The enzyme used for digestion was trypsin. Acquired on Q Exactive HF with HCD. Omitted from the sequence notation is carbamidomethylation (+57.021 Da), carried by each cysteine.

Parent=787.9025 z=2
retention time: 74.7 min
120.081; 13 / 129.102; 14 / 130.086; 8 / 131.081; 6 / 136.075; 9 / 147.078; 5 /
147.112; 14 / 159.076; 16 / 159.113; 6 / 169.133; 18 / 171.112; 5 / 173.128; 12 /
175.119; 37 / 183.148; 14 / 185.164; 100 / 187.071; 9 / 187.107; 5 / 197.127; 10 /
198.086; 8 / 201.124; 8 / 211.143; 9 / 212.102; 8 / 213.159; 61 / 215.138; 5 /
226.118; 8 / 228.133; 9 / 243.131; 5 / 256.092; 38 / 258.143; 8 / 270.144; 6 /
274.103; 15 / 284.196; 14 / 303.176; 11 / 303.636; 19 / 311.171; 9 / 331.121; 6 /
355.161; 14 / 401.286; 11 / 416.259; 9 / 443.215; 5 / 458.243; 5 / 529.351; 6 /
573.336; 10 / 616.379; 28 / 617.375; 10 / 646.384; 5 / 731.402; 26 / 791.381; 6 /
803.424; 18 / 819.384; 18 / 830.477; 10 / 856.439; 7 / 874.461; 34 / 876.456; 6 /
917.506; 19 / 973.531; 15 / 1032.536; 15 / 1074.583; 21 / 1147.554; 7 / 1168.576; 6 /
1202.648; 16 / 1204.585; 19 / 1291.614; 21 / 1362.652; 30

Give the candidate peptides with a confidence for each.
LVASGDDSVDSLLQR
Probability: 0.99

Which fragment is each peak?
internal AS-CO (131.08), internal AS (159.08), internal SV-CO (159.11), internal VA (171.11), internal SL-CO (173.13), y1 (175.12), a2 (185.16), internal SV (187.11), internal SL (201.12), b2 (213.16), internal VAS (258.14), b3 (284.20), y2 (303.18), y3 (416.26), y4 (529.35), y5 (616.38), y6 (731.40), y7 (830.48), y8 (917.51), y9 (1032.54), y10 (1147.55), y11 (1204.59), y12 (1291.61), y13 (1362.65)

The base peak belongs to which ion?
Ion a2 is the peak at m/z 185.164: the first 2 residues (LV), charge 1+, minus CO.

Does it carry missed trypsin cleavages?
No missed cleavages.